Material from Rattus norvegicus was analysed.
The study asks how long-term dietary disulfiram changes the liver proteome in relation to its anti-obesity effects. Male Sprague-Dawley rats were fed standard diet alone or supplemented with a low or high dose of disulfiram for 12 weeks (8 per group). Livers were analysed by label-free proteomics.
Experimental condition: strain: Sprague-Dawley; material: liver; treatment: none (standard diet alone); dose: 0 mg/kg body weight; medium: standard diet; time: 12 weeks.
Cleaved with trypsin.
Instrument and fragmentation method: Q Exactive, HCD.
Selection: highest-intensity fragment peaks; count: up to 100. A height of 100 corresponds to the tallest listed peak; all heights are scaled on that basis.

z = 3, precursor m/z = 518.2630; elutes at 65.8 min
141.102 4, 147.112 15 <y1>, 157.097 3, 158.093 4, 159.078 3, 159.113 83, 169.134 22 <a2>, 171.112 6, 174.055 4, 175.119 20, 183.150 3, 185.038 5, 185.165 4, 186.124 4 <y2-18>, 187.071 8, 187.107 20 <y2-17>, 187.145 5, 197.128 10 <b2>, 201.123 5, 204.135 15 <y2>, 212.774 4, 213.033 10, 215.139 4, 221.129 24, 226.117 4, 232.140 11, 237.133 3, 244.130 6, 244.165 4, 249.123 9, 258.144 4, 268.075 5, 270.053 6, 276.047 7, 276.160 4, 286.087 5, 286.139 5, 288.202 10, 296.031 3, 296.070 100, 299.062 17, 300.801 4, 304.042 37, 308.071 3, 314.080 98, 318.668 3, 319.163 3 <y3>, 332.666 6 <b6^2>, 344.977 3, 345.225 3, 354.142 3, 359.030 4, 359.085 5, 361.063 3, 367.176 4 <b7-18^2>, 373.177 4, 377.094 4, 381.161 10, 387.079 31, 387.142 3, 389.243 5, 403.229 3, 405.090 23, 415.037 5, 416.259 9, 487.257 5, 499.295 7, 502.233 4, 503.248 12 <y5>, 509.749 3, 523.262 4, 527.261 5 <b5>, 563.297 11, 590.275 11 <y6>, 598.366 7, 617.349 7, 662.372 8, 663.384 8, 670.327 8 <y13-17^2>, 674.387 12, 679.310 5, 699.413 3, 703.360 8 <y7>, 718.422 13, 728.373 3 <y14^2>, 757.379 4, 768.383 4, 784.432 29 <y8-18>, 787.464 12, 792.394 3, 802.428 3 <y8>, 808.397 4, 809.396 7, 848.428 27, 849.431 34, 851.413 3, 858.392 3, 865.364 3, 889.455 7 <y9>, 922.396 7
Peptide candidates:
1. PVC[+57.0215]GLHSVISPSDGK	high, 99%
Modifications: carbamidomethylation on C3; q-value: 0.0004; Precursor neutral mass: 1551.767 Da; Residues the ladder does not order: C3-L5, P11-S12